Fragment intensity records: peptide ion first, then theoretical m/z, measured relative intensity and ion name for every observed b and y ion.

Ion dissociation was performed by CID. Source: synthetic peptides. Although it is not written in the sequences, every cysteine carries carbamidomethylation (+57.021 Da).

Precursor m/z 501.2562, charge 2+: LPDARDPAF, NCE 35
444.714 | 100% "y8²⁺"
418.717 | 33% "b8²⁺"
668.336 | 20% "b6"
791.368 | 17% "y7"
836.426 | 12% "b8"
334.176 | 11% "y3"
888.421 | 6% "y8"
166.086 | 5% "y1"
676.341 | 5% "y6"
211.144 | 3% "b2"
326.171 | 2% "b3"
334.672 | 2% "b6²⁺"
383.198 | 2% "b7²⁺"
449.203 | 2% "y4"
553.309 | 2% "b5"
605.304 | 2% "y5"
396.188 | 1% "y7²⁺"
765.389 | 1% "b7"

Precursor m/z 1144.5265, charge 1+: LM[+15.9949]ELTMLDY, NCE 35
963.453 | 100% "b8"
848.426 | 66% "b7"
735.342 | 48% "b6"
604.301 | 21% "b5"
503.253 | 18% "b4"
390.169 | 15% "b3"
884.407 | 8% "y7"
642.280 | 7% "y5"
541.233 | 6% "y4"
755.364 | 6% "y6"
410.192 | 2% "y3"

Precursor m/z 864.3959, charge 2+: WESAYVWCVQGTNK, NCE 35
992.462 | 100% "y8"
806.383 | 48% "y7"
1091.530 | 44% "y9"
1412.663 | 29% "y12"
736.330 | 27% "b6"
1254.594 | 25% "y10"
419.225 | 17% "y4"
1309.567 | 15% "b10"
547.283 | 12% "y5"
646.352 | 10% "y6"
922.409 | 10% "b7"
316.129 | 8% "b2"
403.161 | 8% "b3"
637.262 | 7% "b5"
1181.508 | 7% "b9"
1325.631 | 7% "y11"
1082.440 | 5% "b8"
771.356 | 4% "y13²⁺"
474.198 | 3% "b4"
1366.589 | 3% "b11"
1467.636 | 3% "b12"
1581.679 | 3% "b13"
261.156 | 2% "y2"
362.203 | 2% "y3"
706.835 | 2% "y12²⁺"
403.695 | 1% "y7²⁺"
627.800 | 1% "y10²⁺"
663.319 | 1% "y11²⁺"

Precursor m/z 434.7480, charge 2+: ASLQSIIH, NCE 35
355.713 | 100% "y6²⁺"
469.277 | 67% "y4"
597.336 | 55% "y5"
710.420 | 30% "y6"
400.219 | 23% "b4"
382.245 | 14% "y3"
399.229 | 13% "y7²⁺"
159.076 | 9% "b2"
269.161 | 9% "y2"
156.077 | 6% "y1"
272.160 | 6% "b3"
487.251 | 4% "b5"
299.171 | 3% "y5²⁺"
600.335 | 3% "b6"
713.419 | 3% "b7"
797.452 | 3% "y7"

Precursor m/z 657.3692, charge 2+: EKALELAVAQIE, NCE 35
854.498 | 100% "b8"
630.346 | 99% "y6"
1053.594 | 70% "b10"
460.240 | 59% "y4"
527.301 | 59% "b10²⁺"
261.145 | 47% "y2"
559.309 | 46% "y5"
583.843 | 42% "b11²⁺"
755.430 | 40% "b7"
743.430 | 38% "y7"
684.393 | 37% "b6"
925.535 | 33% "b9"
571.309 | 29% "b5"
872.472 | 20% "y8"
442.266 | 18% "b4"
389.203 | 17% "y3"
592.848 | 16% "y11²⁺"
1166.678 | 10% "b11"
427.753 | 9% "b8²⁺"
1056.594 | 8% "y10"
985.556 | 6% "y9"
258.145 | 5% "b2"
329.182 | 4% "b3"
463.271 | 4% "b9²⁺"
378.219 | 1% "b7²⁺"

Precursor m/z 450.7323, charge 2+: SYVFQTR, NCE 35
650.362 | 100% "y5"
551.294 | 64% "y4"
251.103 | 53% "b2"
350.171 | 31% "b3"
404.225 | 11% "y3"
276.167 | 7% "y2"
325.685 | 6% "y5²⁺"
497.239 | 5% "b4"
625.298 | 4% "b5"
175.119 | 2% "y1"
407.216 | 1% "y6²⁺"
726.346 | 1% "b6"

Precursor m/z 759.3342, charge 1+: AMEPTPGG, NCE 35
428.214 | 100% "y5"
530.228 | 54% "b5"
230.114 | 26% "y3"
557.257 | 11% "y6"
332.127 | 10% "b3"
684.302 | 10% "b7"
331.161 | 3% "y4"
429.180 | 3% "b4"
627.281 | 2% "b6"